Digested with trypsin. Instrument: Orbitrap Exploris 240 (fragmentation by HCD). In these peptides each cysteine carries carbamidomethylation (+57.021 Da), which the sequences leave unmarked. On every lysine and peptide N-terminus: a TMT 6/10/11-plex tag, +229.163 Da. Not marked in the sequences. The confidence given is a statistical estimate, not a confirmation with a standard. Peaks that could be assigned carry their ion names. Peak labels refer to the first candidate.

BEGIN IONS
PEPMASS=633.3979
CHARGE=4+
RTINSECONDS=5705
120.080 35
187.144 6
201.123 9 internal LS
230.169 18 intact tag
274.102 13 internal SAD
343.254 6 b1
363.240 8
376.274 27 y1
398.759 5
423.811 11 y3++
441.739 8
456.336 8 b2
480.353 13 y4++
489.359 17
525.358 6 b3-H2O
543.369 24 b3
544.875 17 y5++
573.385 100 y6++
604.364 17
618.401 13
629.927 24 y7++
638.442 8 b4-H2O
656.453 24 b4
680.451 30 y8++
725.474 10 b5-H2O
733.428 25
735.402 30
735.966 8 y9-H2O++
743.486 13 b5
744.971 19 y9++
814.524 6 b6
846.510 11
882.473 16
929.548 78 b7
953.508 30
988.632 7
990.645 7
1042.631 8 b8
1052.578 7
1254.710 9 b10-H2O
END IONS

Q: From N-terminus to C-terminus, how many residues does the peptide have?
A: It has 17 residues.

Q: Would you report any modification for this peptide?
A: Negative.

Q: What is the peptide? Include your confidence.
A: ILSISADIETIGEILKK
Match probability: 0.98

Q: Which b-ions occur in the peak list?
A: b1, b2, b3, b4, b5, b6, b7 and b8.